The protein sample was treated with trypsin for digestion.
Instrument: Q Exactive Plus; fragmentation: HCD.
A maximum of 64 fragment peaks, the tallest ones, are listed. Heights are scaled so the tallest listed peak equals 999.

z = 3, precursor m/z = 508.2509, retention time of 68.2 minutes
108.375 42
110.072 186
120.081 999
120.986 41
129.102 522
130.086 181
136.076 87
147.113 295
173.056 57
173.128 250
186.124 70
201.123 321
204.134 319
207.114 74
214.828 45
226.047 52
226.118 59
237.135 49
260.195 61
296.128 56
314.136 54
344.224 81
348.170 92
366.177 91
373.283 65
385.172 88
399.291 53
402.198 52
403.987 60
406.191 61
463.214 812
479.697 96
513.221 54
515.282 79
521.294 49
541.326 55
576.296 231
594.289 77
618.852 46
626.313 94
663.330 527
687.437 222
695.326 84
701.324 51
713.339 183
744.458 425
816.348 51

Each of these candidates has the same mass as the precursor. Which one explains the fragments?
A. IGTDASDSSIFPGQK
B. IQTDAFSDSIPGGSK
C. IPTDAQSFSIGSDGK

C, IPTDAQSFSIGSDGK. Counting the matched b and y ions gives 1 for A, 1 for B and 8 for C.

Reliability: 99%
What each peak is:
Imm-F	120.081
y1-18	129.102
y1-17	130.086
y1	147.113
internal-DG	173.056
internal-SI-28	173.128
y2-18	186.124
internal-SI	201.123
y2	204.134
internal-PTD	314.136
internal-PTDA	385.172
y4	406.191
y5	463.214
y6	576.296
b6	626.313
y7	663.330
b7	713.339